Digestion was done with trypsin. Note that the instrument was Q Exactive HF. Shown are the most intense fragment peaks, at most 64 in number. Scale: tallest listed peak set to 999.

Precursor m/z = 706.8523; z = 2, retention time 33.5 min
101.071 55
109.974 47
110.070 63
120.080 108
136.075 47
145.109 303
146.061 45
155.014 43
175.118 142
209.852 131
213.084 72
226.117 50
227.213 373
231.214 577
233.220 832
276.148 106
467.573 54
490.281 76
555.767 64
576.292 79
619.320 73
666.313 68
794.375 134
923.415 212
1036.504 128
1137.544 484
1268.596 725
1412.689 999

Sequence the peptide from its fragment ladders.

From precursor m/z 706.8523 and charge 2+, the neutral mass comes to 1411.690 Da.

y ions: C-terminus first, starting mass water plus a proton (19.018):
y1 175.118: +156.100 = R
y(n) 666.313: +491.195 = a gap that this step does not resolve
y(n) 794.375: +128.062 = Q
y(n) 923.415: +129.040 = E
y(n) 1036.504: +113.089 = L/I
y(n) 1137.544: +101.040 = T
MH+ exceeds the last y ion by 275.15, corresponding to M with the terminal +144.10

b series (read from the N-terminus; start 1.007, a proton):
b1 276.148: +275.141 = M with the terminal +144.10
b3 490.281: +214.133 = tentatively L/I + T, order unknown
b4 619.320: +129.039 = E

Sequence with mass gaps: (+144.10)-MTLEQ{491.195}R. L = Leu or Ile.

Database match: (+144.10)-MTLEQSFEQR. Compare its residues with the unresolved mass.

The gap of 491.195 is SFEQ, calculated 491.202.
Total: 1411.689 Da calculated, 1411.690 Da from the precursor.

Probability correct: 99%
Annotation:
ion	m/z
prec	1412.689
y(9)	1137.544
tag ion	145.109
y(7)	923.415
y(1)	175.118
y(6)	794.375
y(8)	1036.504
imm. F	120.080
b(1)	276.148
b(3)	490.281
b(4)	619.320
y(5)	666.313
imm. Q	101.071